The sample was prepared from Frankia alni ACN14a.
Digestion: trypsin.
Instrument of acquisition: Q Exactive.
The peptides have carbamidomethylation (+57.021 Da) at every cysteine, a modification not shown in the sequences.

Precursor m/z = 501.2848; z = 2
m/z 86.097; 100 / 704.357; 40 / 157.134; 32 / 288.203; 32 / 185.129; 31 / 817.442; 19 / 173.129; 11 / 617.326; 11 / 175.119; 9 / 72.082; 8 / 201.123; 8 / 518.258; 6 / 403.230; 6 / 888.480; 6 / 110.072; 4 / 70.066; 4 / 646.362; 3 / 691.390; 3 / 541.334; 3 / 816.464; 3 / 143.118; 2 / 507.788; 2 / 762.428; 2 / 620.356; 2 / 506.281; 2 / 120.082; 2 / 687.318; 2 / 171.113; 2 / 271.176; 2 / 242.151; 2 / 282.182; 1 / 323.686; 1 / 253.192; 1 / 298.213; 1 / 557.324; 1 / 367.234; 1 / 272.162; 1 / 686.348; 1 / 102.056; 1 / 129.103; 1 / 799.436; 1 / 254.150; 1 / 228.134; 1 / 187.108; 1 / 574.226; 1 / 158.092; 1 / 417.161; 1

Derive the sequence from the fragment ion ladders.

Precursor: m/z 501.2848; charge: 2+; neutral mass: 1000.555 Da.

y-ion series, C-terminus onward, starting at 19.018 (water plus a proton):
y1 175.119: +156.101 = R
y2 288.203: +113.084 = L/I
y3 403.230: +115.027 = D
y4 518.258: +115.028 = D
y5 617.326: +99.068 = V
y6 704.357: +87.031 = S
y7 817.442: +113.085 = L/I
y8 888.480: +71.038 = A
Gap from the last y ion to MH+: 113.08 = L/I

b series | from N-terminus | start H+ (1.007):
b2 185.129: +184.122 = a gap that may be A + L/I (this step gives no order)
b3 298.213: +113.084 = L/I

matched_peptide = LAISVDDLR; calculated_mass = 1000.555 Da. The mass differences alone cannot distinguish L from I.

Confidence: high, 99%
Fragment matches: 86.097 imm(L/I) | 704.357 y(6) | 157.134 a(2) | 288.203 y(2) | 185.129 b(2) | 817.442 y(7) | 173.129 int IS-CO | 617.326 y(5) | 175.119 y(1) | 72.082 imm(V) | 201.123 int IS | 518.258 y(4) | 403.230 y(3) | 888.480 y(8) | 271.176 y(2)-NH3 | 298.213 b(3) | 367.234 b(4)-H2O | 272.162 int AIS | 686.348 y(6)-H2O | 799.436 y(7)-H2O | 254.150 int AIS-H2O | 187.108 int SV | 158.092 y(1)-NH3 | 417.161 int SVDD